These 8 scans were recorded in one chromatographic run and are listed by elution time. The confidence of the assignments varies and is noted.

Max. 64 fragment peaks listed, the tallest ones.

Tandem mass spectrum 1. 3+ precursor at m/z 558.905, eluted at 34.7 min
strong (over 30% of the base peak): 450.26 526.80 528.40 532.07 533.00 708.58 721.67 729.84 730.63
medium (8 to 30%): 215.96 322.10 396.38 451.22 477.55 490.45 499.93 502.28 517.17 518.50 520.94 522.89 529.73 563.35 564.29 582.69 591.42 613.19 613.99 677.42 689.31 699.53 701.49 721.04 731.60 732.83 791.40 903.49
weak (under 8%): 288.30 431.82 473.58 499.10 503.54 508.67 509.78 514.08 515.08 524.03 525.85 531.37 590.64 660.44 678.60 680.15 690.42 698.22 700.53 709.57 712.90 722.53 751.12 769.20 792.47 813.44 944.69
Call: SQGGGDDTAANNIQFR with an aluminium ion in place of three protons (+23.958 Da); the site is not settled (confidence 0.90)
Fragment annotation:
b2: 215.96
y2: 322.10
y6++: 396.38
y7++: 431.82
y3: 450.26
y3 iso1: 451.22
b11++: 499.93
b6: 502.28
y4: 563.35
b13++ or a7: 613.19
y5-NH3: 660.44
y5: 677.42
y5 iso1: 678.60
y14++: 730.63
y6: 791.40
b9: 813.44

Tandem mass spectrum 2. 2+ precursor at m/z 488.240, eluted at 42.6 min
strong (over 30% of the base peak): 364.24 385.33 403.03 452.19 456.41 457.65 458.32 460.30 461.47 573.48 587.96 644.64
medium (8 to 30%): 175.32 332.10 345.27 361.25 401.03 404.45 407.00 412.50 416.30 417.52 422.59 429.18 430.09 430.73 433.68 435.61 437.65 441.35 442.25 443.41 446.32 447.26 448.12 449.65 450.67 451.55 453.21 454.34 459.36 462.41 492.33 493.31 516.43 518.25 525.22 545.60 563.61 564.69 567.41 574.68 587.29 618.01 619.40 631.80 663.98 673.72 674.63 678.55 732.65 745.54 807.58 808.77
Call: DDTALN(deam)GIR (confidence 0.99)
Chemical formula: C39H66N12O17 | Calculated monoisotopic mass: 974.4669 Da
Fragment annotation:
y1: 175.32
b3: 332.10
y3: 345.27
b4: 403.03
y4: 460.30
b5: 516.43
y5: 573.48
y5 iso1: 574.68
y6: 644.64
y7: 745.54

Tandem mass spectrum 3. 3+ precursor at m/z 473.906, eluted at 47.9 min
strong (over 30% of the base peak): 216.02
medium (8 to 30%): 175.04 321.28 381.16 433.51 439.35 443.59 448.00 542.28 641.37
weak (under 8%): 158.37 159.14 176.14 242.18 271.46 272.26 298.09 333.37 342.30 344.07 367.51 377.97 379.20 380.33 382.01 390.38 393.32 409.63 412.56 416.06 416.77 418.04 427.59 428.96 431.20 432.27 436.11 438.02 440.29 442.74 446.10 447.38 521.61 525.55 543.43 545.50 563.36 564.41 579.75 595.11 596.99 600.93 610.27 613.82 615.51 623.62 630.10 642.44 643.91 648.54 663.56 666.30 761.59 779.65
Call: HNPTN(deam)TIVYFGR (confidence 0.55); else HN(deam)PTNTIVYFGR (confidence 0.35)
Localization is not certain.
Fragment annotation (first sequence):
y1: 175.04
a3 or y5++: 321.28
y3: 379.20
b7-H2O++: 381.16
y4: 542.28
y4 iso1: 543.43
y5: 641.37
y5 iso1: 642.44
b6: 666.30

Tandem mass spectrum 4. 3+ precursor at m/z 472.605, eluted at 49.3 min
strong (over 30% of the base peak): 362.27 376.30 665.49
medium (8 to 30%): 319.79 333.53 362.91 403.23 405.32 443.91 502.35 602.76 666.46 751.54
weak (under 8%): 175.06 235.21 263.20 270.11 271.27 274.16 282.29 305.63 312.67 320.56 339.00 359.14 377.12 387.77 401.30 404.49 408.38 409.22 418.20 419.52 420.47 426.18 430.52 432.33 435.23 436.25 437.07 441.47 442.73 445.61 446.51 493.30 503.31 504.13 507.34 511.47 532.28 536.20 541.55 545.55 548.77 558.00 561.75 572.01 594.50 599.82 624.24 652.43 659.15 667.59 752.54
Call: (cam)-VLRDPIYVEVR (confidence 0.65); else VLRD(cam)PIYVEVR (confidence 0.05)
Localization is not certain.
Fragment annotation (first sequence):
y2: 274.16
b5++: 319.79
y5++: 333.53
b6++: 376.30
y3: 403.23
y4: 502.35
y4 iso1: 503.31
y5: 665.49
y5 iso1: 666.46
b6: 751.54
b6 iso1: 752.54

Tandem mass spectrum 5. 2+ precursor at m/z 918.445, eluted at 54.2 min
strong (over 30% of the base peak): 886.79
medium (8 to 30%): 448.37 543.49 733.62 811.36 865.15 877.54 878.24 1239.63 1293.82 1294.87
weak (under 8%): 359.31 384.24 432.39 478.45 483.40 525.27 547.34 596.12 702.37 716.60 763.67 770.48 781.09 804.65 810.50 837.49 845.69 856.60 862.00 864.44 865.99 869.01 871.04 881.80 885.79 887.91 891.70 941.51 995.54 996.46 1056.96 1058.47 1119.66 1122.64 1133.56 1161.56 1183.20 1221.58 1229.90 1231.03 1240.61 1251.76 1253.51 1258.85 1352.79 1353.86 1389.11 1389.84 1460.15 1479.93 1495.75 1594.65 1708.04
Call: KIVSDGNGM(ox)NAWVAW(ox)R (confidence 0.35)
Fragment annotation:
y2-H2O: 359.31
y3: 448.37
b5: 543.49
y4: 547.34
y5: 733.62
y6: 804.65
y9: 1122.64
y11: 1293.82
y13: 1495.75
y15: 1708.04

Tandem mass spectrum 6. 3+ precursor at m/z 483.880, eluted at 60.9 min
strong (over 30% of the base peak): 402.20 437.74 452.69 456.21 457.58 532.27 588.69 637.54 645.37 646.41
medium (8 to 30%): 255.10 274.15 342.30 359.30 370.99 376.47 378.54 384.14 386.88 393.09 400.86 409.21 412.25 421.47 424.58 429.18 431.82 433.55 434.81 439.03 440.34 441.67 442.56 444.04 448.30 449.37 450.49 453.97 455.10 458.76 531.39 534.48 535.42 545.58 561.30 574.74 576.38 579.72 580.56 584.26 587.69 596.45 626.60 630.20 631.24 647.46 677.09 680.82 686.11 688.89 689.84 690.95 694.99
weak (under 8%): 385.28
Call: ASDLFLGSM(ox)EPSR and an aluminium ion in place of three protons (+23.958 Da), position not fixed by the fragments (confidence 0.90)
Fragment annotation:
b3: 274.15
y3: 359.30
y7++: 402.20
y9++: 532.27
y10++: 588.69
y11++: 646.41

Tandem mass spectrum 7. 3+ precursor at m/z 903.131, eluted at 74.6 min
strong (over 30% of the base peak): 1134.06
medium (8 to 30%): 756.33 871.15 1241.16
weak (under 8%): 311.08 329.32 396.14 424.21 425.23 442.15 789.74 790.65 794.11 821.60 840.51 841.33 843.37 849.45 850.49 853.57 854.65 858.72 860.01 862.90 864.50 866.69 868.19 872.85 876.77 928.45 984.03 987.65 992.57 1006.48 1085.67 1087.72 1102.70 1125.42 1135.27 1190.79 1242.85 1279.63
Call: VQTLPGQENYPAVHAN(deam)GIQSQVLSR (confidence 0.85)
Chemical formula: C117H187N35O39 | Calculated monoisotopic mass: 2706.3725 Da
Fragment annotation:
b4-H2O: 424.21
b4-H2O iso1: 425.23
y21+++: 756.33
y15++: 789.74
y16++: 871.15
y9: 987.65
y18++: 992.57
y21++: 1134.06

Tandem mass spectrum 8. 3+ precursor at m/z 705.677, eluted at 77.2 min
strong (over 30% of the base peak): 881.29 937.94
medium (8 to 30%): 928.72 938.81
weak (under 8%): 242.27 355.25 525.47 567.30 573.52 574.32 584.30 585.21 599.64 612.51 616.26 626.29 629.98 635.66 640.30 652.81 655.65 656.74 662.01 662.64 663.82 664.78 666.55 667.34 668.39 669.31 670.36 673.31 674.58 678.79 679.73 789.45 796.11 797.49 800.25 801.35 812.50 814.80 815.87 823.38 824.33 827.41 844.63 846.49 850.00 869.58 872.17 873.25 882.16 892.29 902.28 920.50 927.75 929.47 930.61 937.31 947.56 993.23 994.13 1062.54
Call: LQLN(deam)NLRAEDTGTYFC(cam)AK (confidence 0.80); else LQLNN(deam)LRAEDTGTYFC(cam)AK (confidence 0.20)
Localization is not certain.
Fragment annotation (first sequence):
b2: 242.27
y4: 525.47
b11++: 635.66
y5-H2O: 670.36
b14++: 796.11
y7: 846.49
y15++: 881.29
y16-H2O++: 928.72
y8-H2O: 929.47
y8-H2O iso1: 930.61
y16++: 937.94
y8: 947.56

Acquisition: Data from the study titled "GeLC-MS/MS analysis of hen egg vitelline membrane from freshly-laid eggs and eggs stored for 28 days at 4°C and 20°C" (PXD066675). Species: Gallus gallus. The study asks how the proteome of the hen egg vitelline membrane changes during 28 days of egg storage at 4 °C and at 20 °C. Membranes from freshly laid eggs and from stored eggs were pooled (six pools of four eggs per condition) and analysed by label-free GeLC-MS/MS in technical triplicate. Sample details: strain: Lohmann Tradition laying hens; material: egg vitelline membrane; time: 0 days (freshly laid); treatment: none (freshly laid). The peptides come from proteins digested with trypsin. The mass spectrometer was LTQ Orbitrap Velos. Fragment tolerance: 0.5 m/z.